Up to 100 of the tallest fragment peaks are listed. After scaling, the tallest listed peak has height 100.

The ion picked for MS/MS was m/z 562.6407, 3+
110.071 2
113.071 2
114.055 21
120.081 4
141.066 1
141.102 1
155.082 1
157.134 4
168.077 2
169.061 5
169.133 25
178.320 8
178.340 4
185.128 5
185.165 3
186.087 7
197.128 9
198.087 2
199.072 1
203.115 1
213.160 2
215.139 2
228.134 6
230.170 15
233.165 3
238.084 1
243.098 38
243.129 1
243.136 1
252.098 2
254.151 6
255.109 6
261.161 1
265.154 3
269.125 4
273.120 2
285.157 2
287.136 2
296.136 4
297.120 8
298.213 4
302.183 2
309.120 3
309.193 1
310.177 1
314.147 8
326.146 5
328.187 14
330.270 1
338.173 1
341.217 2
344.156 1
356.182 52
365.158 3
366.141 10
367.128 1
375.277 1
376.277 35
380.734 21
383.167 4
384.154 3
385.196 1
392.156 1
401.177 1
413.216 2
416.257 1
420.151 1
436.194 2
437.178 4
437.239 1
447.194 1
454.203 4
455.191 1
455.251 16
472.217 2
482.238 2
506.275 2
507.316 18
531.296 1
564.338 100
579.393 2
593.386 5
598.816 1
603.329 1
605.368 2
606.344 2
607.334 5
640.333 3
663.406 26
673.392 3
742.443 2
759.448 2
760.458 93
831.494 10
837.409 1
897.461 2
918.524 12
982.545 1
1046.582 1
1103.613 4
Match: (+42.01)-AELVQGQSAPVGMK(+229.16)
Conf.: 99%
Modified residues: acetylation on the N-terminus and a TMT 6/10/11-plex tag on K14
Elemental formula: C70[13C]4H125N18[15N]O23S
Calculated monoisotopic mass: 1684.9021 Da
Backbone bonds with an ion: 13 of 13
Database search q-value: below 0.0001
Protein match: Far upstream element-binding protein 3 (FUBP3, Q96I24)
Protein positions: 2-15
Precursor neutral mass: 1684.900 Da
Fragment annotation:
ion	m/z
y1+	376.28
y2+	507.32
y3+	564.34
y4+	663.41
y5+	760.46
y5++	380.73
y6+	831.49
y7+	918.52
y8+	1046.58
y9+	1103.61
b1+	114.06
b2+	243.10
b3+	356.18
b4+	455.25
b6+	640.33
y10-H2O++	607.33
b3-H2O+	338.17
b4-H2O+	437.24
b8-H2O+	837.41
a3+	328.19
int(PV-CO)	169.13
int(LV-CO)	185.17
int(QG)	186.09
int(PV)	197.13
int(LV)	213.16
int(EL-CO)	215.14
int(VQ)	228.13
int(EL)	243.14
int(PVG)	254.15
int(GQS-H2O)	255.11
int(QSA-H2O)	269.13
int(GQS)	273.12
int(VQG)	285.16
int(QSA)	287.14
int(QGQ)	314.15
int(LVQ)	341.22
int(GQSA)	344.16
int(QGQS)	401.18
int(VQGQ)	413.22
cleaved tag	230.17

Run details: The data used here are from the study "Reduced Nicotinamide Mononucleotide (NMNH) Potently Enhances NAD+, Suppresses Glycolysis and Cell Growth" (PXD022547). The sample is from Homo sapiens. Sample details: material: cultured cells. Enzyme used for proteolysis: trypsin. The spectra come from Orbitrap Fusion Lumos, and fragmentation was by HCD.